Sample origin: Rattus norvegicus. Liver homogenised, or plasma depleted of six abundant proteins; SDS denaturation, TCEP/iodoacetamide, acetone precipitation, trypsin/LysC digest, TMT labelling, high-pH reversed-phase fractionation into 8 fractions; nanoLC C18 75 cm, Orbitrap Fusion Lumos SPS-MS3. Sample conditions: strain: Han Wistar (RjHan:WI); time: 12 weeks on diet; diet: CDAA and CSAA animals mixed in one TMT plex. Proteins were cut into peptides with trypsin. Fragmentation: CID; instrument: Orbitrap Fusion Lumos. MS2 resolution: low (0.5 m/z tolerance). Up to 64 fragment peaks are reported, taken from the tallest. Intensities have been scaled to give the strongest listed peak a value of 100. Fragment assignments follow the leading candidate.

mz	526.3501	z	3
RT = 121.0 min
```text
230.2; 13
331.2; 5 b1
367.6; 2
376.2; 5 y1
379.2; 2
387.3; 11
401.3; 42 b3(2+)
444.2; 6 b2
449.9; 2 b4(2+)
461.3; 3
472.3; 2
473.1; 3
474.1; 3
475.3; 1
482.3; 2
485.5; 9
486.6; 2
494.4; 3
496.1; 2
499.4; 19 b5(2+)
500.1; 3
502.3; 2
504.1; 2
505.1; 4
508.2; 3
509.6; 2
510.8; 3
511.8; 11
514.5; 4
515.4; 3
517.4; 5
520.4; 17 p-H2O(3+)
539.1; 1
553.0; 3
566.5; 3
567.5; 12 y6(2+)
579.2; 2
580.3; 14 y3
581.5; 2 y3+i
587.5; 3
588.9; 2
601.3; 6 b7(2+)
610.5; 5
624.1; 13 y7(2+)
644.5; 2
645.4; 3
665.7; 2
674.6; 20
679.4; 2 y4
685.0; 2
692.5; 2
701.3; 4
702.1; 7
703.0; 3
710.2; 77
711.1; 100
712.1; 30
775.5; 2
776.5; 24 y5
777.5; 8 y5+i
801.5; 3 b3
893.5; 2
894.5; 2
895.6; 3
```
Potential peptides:
1) (+229.16)-TIK(+229.16)PVGFK(+229.16) 99%
Theoretical neutral mass: 1576.0321 Da
Matched intensity: 32%
Bonds covered: 6 of 7
Source protein: Integrin beta-3 (Itgb3, Q8R2H2)
Protein's organism: Rattus norvegicus
Observed mass: 1576.028 Da
Order taken from the database: G6-F7